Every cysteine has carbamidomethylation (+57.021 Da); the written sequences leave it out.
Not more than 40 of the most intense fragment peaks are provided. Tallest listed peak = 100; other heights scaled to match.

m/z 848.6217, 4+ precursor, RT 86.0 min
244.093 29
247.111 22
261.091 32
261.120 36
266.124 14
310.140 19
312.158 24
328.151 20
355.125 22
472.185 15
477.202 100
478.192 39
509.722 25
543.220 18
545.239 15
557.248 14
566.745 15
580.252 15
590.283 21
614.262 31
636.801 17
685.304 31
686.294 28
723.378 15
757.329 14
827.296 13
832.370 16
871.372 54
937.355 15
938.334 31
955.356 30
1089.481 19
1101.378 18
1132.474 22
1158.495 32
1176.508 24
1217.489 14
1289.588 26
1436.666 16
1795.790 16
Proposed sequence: QSSCYSNQYVPVDCAAAFGNEYITYIENQ
Reliability: 60%
Ion assignments: 261.120 is y2, 827.296 is b7, 955.356 is b8, 1217.489 is b10, 244.093 is y2-17, 937.355 is b8-18, 938.334 is b8-17, 1101.378 is b9-17

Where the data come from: Apparently 1 µg total protein injected on a Q Exactive with a 12 cm column at room temperature; acetic acid may have been used in extraction. Digestion: trypsin. Fragmentation = HCD.